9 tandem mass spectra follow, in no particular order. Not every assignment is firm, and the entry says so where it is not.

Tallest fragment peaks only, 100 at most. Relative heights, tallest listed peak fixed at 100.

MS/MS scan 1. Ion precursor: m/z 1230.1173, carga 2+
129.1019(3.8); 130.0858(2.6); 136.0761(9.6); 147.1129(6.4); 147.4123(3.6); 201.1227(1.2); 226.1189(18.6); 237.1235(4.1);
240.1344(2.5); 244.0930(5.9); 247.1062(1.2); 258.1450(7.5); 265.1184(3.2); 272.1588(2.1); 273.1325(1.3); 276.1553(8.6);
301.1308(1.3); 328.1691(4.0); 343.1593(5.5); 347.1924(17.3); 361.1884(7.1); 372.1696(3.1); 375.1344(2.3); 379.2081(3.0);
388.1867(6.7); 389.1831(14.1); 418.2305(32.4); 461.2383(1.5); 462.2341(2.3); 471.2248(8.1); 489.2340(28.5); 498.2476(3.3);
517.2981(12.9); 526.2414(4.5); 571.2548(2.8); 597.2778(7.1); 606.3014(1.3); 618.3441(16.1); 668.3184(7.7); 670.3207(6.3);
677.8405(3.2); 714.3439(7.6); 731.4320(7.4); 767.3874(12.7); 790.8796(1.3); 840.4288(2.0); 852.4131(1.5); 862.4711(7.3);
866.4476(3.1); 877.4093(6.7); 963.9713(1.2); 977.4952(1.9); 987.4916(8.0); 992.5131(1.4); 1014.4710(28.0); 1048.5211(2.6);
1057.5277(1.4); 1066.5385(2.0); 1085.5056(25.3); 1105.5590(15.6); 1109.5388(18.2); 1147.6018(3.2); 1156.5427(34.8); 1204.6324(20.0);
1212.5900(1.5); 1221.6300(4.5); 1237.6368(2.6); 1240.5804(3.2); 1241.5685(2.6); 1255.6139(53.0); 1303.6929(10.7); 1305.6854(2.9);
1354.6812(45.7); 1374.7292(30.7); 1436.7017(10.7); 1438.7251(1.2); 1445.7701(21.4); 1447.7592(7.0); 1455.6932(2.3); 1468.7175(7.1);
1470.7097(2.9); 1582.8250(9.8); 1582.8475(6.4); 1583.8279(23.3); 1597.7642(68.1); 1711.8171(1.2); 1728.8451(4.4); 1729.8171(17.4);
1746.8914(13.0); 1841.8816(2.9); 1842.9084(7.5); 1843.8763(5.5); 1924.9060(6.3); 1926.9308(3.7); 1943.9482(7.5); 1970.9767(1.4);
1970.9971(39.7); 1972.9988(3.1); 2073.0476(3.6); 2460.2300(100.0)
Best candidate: (pyro)-QLYTPQYHAAVVNEMLTVAAEK [almost certain]
Taxon: Trichoplusia ni
Fragment ions:
y1-H2O+	129.1019
y1-NH3+	130.0858
imm(Y)	136.0761
y1+	147.1129
int. TV	201.1227
int. PQ	226.1189
int. YT-CO	237.1235
int. NE	244.0930
int. YT-H2O	247.1062
y2-H2O+	258.1450
int. YT	265.1184
int. TVA	272.1588
int. YH-CO	273.1325
y2+	276.1553
int. YH	301.1308
int. VNE	343.1593
y3+	347.1924
int. YHA	372.1696
int. NEM	375.1344
int. HAAV	379.2081
b3+	388.1867
int. PQY	389.1831
y4+	418.2305
a4+	461.2383
b4-H2O+	471.2248
b4+	489.2340
y5+	517.2981
int. PQYH	526.2414
int. PQYHA	597.2778
y6+	618.3441
int. PQYHAA	668.3184
b12++	677.8405
b6+	714.3439
y7+	731.4320
b14-NH3++	790.8796
y8+	862.4711
b7+	877.4093
y18-NH3++	977.4952
b8+	1014.4710
b19-NH3++	1048.5211
b9+	1085.5056
y10+	1105.5590
y20-NH3++	1109.5388
b10+	1156.5427
y11+	1204.6324
b11+	1255.6139
y12+	1303.6929
b12+	1354.6812
y13+	1374.7292
y14+	1445.7701
b13+	1468.7175
y15+	1582.8250
b14+	1597.7642
b16+	1841.8816
y18+	1970.9971

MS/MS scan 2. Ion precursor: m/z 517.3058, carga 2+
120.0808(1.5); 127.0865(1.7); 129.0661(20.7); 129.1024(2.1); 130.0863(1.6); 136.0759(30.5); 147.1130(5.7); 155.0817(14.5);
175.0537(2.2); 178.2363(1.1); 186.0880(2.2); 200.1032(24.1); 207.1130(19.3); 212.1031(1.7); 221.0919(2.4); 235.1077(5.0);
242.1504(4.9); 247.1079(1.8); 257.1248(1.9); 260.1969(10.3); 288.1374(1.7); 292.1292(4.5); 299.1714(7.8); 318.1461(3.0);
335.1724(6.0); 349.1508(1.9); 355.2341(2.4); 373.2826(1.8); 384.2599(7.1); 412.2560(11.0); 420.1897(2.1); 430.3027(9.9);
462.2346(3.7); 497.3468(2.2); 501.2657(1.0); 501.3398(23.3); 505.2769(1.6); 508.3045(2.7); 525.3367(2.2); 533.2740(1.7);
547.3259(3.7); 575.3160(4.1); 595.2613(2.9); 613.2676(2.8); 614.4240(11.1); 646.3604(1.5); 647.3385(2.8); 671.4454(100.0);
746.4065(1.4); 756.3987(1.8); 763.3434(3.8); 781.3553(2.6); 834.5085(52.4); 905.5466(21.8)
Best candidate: GAAYGIAGIIK [almost certain]
Fragment ions:
b2+	129.0661
y1-H2O+	129.1024
y1-NH3+	130.0863
imm(Y)	136.0759
y1+	147.1130
b3+	200.1032
int. AY-CO	207.1130
int. YG	221.0919
int. AY	235.1077
int. GIA	242.1504
y2+	260.1969
int. AYG	292.1292
int. GIAG	299.1714
int. IAGI	355.2341
y3+	373.2826
b5+	420.1897
y4+	430.3027
y5+	501.3398
a6+	505.2769
p-H2O++	508.3045
b6+	533.2740
y6+	614.4240
y7+	671.4454
b9-H2O+	756.3987
y8+	834.5085
y9+	905.5466

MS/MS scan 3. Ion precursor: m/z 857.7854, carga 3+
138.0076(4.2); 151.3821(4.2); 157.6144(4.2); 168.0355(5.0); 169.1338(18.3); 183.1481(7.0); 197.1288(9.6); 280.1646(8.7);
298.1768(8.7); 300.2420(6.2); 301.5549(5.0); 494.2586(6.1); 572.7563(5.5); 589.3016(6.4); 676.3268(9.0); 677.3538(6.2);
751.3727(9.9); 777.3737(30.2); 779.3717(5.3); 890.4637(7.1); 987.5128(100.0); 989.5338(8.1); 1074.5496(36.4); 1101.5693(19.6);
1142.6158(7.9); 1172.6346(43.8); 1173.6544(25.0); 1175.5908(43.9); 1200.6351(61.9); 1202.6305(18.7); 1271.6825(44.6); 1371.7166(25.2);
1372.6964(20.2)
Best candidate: SSLSGYRPPVGVPVTSPITSPDTTR [highly likely]
Taxon: Trichoplusia ni
Fragment ions:
int. PV-CO	169.1338
int. PV	197.1288
int. PVT-H2O	280.1646
int. PVT	298.1768
y9++	494.2586
y5+	589.3016
y6+	676.3268
y13-H2O++	677.3538
b7+	751.3727
y7+	777.3737
y8+	890.4637
y9+	987.5128
y10+	1074.5496
b11+	1101.5693
y22++	1142.6158
y11+	1175.5908
b12+	1200.6351
y13+	1371.7166

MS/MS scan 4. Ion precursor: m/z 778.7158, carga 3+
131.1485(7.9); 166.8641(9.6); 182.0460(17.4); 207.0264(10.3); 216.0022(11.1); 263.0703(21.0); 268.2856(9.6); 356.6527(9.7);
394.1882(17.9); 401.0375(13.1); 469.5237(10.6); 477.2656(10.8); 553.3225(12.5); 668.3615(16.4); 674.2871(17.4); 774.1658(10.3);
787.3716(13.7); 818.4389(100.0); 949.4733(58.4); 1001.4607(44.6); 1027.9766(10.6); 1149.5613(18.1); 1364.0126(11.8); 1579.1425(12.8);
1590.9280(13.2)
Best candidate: DM(ox)APGSVIVDLAAEMGGNIQTTK [highly likely]
Taxon: Trichoplusia ni
Fragment ions:
b2+	263.0703
y4+	477.2656
b7+	674.2871
b8+	787.3716
y8+	818.4389
y9+	949.4733
b10+	1001.4607
y11+	1149.5613

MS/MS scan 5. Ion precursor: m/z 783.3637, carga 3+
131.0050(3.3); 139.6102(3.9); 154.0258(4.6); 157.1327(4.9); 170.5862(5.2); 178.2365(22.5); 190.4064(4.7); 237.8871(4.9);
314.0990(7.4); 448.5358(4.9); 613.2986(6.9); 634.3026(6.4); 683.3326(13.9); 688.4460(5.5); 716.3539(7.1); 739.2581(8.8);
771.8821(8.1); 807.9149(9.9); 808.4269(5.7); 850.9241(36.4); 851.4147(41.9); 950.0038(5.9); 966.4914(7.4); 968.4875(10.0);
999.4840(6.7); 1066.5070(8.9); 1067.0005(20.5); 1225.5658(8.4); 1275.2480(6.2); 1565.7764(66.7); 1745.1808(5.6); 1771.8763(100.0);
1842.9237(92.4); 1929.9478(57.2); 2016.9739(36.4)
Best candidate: ESDSSAASALSC(cam)EEGLSPAARPR [highly likely]
Taxon: Trichoplusia ni
Fragment ions:
b3-H2O+	314.0990
y14++	771.8821
y16++	850.9241
y21++	1066.5070
y21++ iso1	1067.0005
y17+	1771.8763
y18+	1842.9237
y19+	1929.9478
y20+	2016.9739

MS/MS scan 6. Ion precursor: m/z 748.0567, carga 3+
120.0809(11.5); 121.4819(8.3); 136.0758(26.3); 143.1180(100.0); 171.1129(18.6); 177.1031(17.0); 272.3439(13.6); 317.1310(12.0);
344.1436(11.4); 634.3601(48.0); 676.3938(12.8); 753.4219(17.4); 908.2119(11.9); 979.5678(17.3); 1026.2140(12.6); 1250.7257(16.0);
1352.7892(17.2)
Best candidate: GIDSANMAMTTGILIHELVQK [about even]
Fragment ions:
a2+	143.1180
b2+	171.1129
y12++	676.3938
y6+	753.4219
y11+	1250.7257

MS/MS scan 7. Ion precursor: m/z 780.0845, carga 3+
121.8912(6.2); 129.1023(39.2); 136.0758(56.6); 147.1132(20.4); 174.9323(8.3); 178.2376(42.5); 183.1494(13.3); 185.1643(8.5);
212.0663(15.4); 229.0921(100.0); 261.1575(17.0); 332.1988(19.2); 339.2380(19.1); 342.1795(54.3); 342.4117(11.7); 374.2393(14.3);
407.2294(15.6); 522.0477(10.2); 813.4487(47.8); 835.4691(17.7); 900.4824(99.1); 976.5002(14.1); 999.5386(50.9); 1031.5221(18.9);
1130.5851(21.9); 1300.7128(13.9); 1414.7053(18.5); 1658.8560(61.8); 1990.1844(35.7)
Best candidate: NNLPLKPPASSGYVSPGDAVINK [highly likely]
Taxon: Trichoplusia ni
Fragment ions:
y1-H2O+	129.1023
imm(Y)	136.0758
y1+	147.1132
b2-NH3+	212.0663
b2+	229.0921
y2+	261.1575
b6-NH3++	332.1988
int. PLK	339.2380
b3+	342.1795
y3+	374.2393
y8++	407.2294
y8+	813.4487
y9+	900.4824
y10+	999.5386
y17+	1658.8560

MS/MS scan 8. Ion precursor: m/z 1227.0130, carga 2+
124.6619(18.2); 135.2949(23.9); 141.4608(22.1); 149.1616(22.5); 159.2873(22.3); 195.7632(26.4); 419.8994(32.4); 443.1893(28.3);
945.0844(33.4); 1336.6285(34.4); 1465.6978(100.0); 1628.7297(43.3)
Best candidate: SNDNSC(cam)FYEMTENSNAESLLK [about even]
Fragment ions:
y12+	1336.6285
y13+	1465.6978
y14+	1628.7297

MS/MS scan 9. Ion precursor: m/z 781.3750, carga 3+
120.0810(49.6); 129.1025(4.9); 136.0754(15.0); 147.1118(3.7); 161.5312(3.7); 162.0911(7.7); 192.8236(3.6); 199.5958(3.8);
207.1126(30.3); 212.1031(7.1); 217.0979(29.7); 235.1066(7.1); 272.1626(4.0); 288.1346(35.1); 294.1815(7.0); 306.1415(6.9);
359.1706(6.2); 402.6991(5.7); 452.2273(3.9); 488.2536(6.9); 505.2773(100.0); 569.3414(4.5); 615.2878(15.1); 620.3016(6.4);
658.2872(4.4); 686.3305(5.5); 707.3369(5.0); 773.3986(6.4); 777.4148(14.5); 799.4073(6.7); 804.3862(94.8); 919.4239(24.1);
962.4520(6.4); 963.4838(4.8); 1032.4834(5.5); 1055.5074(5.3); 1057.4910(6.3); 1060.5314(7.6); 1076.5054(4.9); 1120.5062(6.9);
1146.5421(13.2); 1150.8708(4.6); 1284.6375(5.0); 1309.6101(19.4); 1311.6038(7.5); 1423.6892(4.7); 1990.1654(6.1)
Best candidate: FSALYNSHLYNIDPSDPNFK [almost certain]
Fragment ions:
imm(F)	120.0810
y1-H2O+	129.1025
imm(Y)	136.0754
y1+	147.1118
a2+	207.1126
int. PN	212.1031
b2-H2O+	217.0979
b2+	235.1066
int. SAL	272.1626
b3-H2O+	288.1346
y2+	294.1815
b3+	306.1415
int. PNF	359.1706
y7++	402.6991
int. NSHL	452.2273
y4-NH3+	488.2536
y4+	505.2773
y5+	620.3016
int. PSDPNF	658.2872
y6+	707.3369
y7+	804.3862
y8+	919.4239
y16++	962.4520
y9+	1032.4834
y10+	1146.5421
y11+	1309.6101
b12+	1423.6892

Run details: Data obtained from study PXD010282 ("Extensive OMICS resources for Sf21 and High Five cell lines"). The study covers Spodoptera frugiperda and Trichoplusia ni. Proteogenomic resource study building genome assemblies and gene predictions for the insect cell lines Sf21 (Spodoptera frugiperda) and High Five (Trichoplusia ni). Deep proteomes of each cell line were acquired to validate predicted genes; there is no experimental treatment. Digestion enzyme: trypsin. Processing: isotope clusters collapsed and converted to charge 1; other peaks left as measured.